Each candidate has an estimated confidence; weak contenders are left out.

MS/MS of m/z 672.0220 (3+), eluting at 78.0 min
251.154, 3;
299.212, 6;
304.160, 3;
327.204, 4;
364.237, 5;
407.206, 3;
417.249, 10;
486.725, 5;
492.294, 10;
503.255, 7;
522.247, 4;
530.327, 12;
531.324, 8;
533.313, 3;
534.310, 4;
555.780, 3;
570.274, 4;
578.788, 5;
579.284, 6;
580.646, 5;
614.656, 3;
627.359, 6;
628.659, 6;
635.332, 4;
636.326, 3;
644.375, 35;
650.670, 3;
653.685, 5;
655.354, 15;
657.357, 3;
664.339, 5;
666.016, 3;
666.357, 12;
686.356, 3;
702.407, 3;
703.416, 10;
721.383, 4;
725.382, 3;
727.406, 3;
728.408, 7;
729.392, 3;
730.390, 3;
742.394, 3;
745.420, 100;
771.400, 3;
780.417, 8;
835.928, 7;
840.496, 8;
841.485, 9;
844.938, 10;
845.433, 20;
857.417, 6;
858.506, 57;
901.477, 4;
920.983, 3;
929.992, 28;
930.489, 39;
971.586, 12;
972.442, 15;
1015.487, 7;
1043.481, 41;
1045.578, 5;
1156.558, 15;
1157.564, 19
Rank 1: IHLQYSDDALLTNILER, probability 99%
Molecular formula: C89H144N24O29; Monoisotopic mass: 2013.0531 Da; Cleavages seen: 14 of 16; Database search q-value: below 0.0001; Stretches of unproven order: I1-H2, E16-R17
Fragment assignments: 304.160 = y2, 417.249 = y3, 530.327 = y4, 644.375 = y5, 745.420 = y6, 858.506 = y7, 971.586 = y8, 251.154 = b2, 364.237 = b3, 492.294 = b4, 655.354 = b5, 742.394 = b6, 857.417 = b7, 972.442 = b8, 486.725 = b8^2+, 1043.481 = b9, 522.247 = b9^2+, 1156.558 = b10, 578.788 = b10^2+, 635.332 = b11^2+, 727.406 = y6-H2O, 728.408 = y6-NH3, 840.496 = y7-H2O, 841.485 = y7-NH3, 570.274 = b10-NH3^2+, 627.359 = a5, 1015.487 = a9, 666.016 = prec-H2O^3+, 666.357 = prec-NH3^3+, 579.284 = b10^2+ isotope, 1157.564 = b10 isotope

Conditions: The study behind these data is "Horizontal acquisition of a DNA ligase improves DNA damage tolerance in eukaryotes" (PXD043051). organism=Adineta vaga. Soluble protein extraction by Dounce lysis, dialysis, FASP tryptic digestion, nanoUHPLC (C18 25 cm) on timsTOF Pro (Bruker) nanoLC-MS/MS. Sample conditions: material: whole animal soluble protein extract. Proteins were subjected to digestion with trypsin. Note that the instrument was timsTOF Pro.